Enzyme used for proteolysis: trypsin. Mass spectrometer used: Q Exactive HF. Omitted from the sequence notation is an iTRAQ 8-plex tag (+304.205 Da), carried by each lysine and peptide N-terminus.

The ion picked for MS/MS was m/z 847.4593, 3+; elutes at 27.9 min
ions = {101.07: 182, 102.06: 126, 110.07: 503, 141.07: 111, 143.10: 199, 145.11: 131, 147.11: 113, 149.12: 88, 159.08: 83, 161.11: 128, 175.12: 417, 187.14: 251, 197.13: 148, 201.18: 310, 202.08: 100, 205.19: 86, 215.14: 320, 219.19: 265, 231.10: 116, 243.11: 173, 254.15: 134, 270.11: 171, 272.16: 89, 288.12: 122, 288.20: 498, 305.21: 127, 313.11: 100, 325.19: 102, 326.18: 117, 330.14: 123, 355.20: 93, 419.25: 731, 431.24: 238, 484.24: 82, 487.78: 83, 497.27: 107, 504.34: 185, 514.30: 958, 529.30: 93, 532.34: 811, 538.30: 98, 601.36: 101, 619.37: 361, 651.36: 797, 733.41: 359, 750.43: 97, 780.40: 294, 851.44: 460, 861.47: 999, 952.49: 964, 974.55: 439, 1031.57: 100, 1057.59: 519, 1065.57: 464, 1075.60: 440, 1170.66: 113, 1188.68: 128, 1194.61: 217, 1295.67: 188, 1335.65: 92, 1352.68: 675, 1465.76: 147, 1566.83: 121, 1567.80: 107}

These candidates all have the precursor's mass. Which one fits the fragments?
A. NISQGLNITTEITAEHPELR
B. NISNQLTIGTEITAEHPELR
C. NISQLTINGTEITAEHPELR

B, sequence NISNQLTIGTEITAEHPELR. Matched b and y fragment ions: 15 for A, 21 for B and 16 for C.

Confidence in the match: high
Ion assignments: 101.07 imm. Q, 102.06 imm. E, 110.07 imm. H, 141.07 internal-GT-H2O, 159.08 internal-GT, 175.12 y1, 187.14 internal-LT-CO, 197.13 internal-LT-H2O, 202.08 internal-SN, 215.14 internal-LT, 231.10 internal-TE, 243.11 internal-NQ, 254.15 internal-TIG-H2O, 270.11 internal-GTE-H2O, 272.16 internal-TIG, 288.12 internal-GTE, 288.20 y2, 330.14 internal-SNQ, 419.25 b1, 497.27 y4-NH3, 504.34 a2, 514.30 y4, 532.34 b2, 601.36 b3-H2O, 619.37 b3, 651.36 y5, 733.41 b4, 780.40 y6, 851.44 y7, 861.47 b5, 952.49 y8, 974.55 b6, 1057.59 b7-H2O, 1065.57 y9, 1075.60 b7, 1170.66 b8-H2O, 1188.68 b8, 1194.61 y10, 1295.67 y11, 1335.65 y12-NH3, 1352.68 y12, 1465.76 y13, 1566.83 y14